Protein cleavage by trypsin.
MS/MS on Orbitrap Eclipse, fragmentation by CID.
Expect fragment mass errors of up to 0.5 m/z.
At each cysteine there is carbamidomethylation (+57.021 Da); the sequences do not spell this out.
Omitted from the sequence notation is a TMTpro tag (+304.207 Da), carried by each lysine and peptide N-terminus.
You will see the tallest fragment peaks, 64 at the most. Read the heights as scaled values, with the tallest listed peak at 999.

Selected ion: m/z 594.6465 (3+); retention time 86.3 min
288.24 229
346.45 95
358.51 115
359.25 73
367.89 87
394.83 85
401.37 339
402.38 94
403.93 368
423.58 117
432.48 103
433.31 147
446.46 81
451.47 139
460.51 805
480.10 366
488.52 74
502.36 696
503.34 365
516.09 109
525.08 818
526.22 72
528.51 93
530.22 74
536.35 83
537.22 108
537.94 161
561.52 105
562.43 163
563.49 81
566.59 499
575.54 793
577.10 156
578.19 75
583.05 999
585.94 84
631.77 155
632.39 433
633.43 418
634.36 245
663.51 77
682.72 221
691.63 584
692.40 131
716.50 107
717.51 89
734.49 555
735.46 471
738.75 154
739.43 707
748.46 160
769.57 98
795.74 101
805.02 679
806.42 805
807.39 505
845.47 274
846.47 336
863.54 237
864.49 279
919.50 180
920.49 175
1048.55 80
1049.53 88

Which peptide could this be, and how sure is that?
{"QEEDLETMTILR": 0.99}

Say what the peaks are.
m/z 288.24: y2
m/z 367.89: y6++
m/z 401.37: y3
m/z 402.38: y3 M+1
m/z 432.48: y7++
m/z 433.31: b1
m/z 502.36: y4
m/z 525.08: b6++
m/z 562.43: b2
m/z 563.49: b2 M+1
m/z 575.54: b7++
m/z 633.43: y5
m/z 663.51: a3
m/z 691.63: b9++
m/z 716.50: y6-H2O
m/z 734.49: y6
m/z 806.42: b4
m/z 807.39: b4 M+1
m/z 845.47: y7-H2O
m/z 863.54: y7
m/z 919.50: b5
m/z 1048.55: b6